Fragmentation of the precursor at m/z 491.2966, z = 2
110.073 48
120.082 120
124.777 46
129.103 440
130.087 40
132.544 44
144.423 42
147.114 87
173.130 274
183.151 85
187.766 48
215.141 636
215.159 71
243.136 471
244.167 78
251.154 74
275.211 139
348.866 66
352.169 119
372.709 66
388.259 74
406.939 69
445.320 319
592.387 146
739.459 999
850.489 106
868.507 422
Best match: LEFFGLKK - very high, 99%
Monoisotopic mass: 980.5695 Da | Share of listed intensity explained: 79% | Bonds covered: 6 of 7 | Observed mass: 980.579 Da | Residues whose order the peaks leave open: G5-L6
Annotation: 147.114: y1 | 275.211: y2 | 445.320: y4 | 592.387: y5 | 739.459: y6 | 868.507: y7 | 243.136: b2 | 129.103: y1-H2O | 130.087: y1-NH3 | 850.489: y7-H2O | 215.141: a2 | 352.169: int FFG | 120.082: Imm-F

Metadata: The sample originates from Homo sapiens. Ions fragmented via HCD.